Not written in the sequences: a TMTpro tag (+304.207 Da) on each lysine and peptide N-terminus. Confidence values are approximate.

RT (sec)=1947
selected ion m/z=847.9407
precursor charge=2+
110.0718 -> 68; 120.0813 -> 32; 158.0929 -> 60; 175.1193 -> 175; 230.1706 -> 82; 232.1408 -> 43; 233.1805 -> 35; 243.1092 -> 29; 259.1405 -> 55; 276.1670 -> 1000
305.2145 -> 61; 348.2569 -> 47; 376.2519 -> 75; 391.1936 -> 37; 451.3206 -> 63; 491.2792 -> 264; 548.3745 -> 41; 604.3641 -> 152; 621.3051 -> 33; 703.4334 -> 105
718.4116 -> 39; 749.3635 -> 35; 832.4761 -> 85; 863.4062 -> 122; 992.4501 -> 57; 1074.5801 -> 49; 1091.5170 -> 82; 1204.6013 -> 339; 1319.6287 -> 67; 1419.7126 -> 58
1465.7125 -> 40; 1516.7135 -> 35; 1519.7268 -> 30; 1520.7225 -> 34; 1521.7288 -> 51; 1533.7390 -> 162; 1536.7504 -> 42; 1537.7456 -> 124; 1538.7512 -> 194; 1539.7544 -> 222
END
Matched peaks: y1 (175.12), y2 (276.17), y3 (391.19), y5 (621.31), y6 (749.36), y7 (863.41), y8 (992.45), y9 (1091.52), y10 (1204.60), y11 (1319.63), b1 (376.25), b2 (491.28), b3 (604.36), b4 (703.43), b5 (832.48), b7 (1074.58), b10 (1419.71), y1-NH3 (158.09), y2-NH3 (259.14), a1 (348.26), internal-NQ (243.11), tag ion (305.21)
Interpretation: ADIVENQVMDTR
Confidence in the match: 0.99
Other contenders: none in contention
Share of listed intensity explained: 69% | Bonds covered: 10 of 11 | Organism: Mus musculus | Residues the ladder does not order: V8-M9

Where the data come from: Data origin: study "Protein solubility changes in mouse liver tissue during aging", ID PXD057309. The sample derives from Mus musculus. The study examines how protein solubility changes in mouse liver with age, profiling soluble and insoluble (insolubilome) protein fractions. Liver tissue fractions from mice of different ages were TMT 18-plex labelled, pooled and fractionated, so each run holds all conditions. The sample: run type: fraction series; material: liver; fraction: 15. The proteins had been digested by trypsin. The fragmentation method was HCD, and the measurements were made on Orbitrap Exploris 480.